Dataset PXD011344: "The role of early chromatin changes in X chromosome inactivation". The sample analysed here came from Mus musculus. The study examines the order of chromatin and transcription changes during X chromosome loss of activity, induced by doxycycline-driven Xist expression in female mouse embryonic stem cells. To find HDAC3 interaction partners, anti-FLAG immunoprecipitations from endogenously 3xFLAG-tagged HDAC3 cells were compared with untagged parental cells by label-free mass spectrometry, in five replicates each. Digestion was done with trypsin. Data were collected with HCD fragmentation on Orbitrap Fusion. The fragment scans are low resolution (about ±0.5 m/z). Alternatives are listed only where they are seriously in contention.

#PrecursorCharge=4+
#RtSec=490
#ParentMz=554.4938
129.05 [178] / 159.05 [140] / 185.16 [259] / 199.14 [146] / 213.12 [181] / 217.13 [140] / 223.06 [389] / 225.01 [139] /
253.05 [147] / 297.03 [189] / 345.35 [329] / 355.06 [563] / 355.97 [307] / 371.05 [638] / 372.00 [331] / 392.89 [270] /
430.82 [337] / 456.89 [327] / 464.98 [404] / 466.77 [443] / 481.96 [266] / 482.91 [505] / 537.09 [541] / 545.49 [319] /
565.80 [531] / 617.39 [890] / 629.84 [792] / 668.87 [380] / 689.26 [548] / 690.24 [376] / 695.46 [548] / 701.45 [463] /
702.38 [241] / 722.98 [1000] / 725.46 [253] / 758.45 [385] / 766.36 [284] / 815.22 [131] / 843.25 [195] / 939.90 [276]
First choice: IVDHTEASEEGDNEPKECGR
Assignment confidence: almost certain, 99%
Molecular formula: C88H139N27O38S
Precursor mass error: -1.5 ppm
From protein: Protein Shroom4 (Shroom4, Q1W617)
Residues: 539-558
Species: Mus musculus
Measured neutral mass: 2213.946 Da
Order not fixed by the main ion series: D3-H4, T5-A7, S8-E9, E10-D12, N13-E14, K16-R20
Ions assigned: 185.16: a2, 213.12: b2, 297.03: y5^2+, 345.35: y6^2+, 464.98: b4, 466.77: y8^2+, 617.39: y11^2+, 689.26: y6, 701.45: y19^3+, 725.46: y13^2+, 766.36: b7